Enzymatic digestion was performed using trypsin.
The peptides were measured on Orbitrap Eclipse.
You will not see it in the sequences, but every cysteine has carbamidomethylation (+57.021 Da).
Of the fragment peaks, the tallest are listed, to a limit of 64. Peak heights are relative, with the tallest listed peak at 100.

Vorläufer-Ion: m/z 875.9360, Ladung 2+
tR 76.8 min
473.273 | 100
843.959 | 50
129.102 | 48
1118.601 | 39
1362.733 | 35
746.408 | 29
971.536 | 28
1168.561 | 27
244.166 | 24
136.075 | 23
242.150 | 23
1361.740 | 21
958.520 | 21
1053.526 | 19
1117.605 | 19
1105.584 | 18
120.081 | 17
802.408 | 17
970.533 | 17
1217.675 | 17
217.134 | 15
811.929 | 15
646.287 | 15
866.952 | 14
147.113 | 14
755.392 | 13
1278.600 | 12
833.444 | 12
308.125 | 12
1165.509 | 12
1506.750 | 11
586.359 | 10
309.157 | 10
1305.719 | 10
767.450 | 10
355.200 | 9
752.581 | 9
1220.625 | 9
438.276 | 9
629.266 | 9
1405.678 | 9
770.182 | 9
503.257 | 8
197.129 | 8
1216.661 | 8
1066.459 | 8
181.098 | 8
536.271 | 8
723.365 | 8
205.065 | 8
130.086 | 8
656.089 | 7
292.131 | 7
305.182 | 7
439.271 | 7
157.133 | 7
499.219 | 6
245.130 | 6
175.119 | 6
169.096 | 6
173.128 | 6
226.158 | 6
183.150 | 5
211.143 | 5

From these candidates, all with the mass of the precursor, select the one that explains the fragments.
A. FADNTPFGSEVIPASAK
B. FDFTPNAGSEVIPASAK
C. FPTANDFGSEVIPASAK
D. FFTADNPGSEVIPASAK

C, peptide FPTANDFGSEVIPASAK. b and y ions matched to peaks: 11 for A, 9 for B, 15 for C and 9 for D.

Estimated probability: 99%
Identified fragments: y1 147.113 | y3 305.182 | y5 473.273 | y6 586.359 | y10 958.520 | y11 1105.584 | y12 1220.625 | y14 1405.678 | y15 1506.750 | y16++ 802.408 | b2 245.130 | b6 646.287 | b10 1066.459 | b11 1165.509 | b12 1278.600 | y1-H2O 129.102 | y1-NH3 130.086 | b6-NH3 629.266 | a2 217.134 | int. FGS 292.131 | int. PTAND 499.219 | immonium F 120.081